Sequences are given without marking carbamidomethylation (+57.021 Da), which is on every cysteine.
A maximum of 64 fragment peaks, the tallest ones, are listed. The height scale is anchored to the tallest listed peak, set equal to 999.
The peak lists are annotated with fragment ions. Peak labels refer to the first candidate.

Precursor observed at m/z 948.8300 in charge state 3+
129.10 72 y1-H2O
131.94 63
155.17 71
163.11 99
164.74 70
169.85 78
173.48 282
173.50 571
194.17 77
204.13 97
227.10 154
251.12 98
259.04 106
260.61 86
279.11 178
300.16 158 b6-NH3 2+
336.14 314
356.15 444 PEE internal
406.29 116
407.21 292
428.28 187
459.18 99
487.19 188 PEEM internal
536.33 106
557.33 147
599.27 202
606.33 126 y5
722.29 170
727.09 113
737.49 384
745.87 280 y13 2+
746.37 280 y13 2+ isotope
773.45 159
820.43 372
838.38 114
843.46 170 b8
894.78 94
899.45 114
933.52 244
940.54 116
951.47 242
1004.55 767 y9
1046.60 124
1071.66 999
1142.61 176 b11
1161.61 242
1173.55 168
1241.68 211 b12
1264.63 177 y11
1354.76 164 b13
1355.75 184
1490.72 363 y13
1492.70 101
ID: AKTDSINILADVLPEEMPTTVLQSMK
Conf.: 0.90
Modified residues: none
Formula: C123H210N30O42S2
Calculated mass: 2843.4660 Da
Matched intensity: 32%
Backbone bonds with an ion: 7 of 25
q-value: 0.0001
Order taken from the database: A1-I8, L9-D11, P14-E15, E16-M17, P18-V21, L22-K26

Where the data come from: The analysed material came from Mus musculus. The digest was prepared with trypsin. MS/MS on Orbitrap Fusion Lumos, fragmentation by HCD.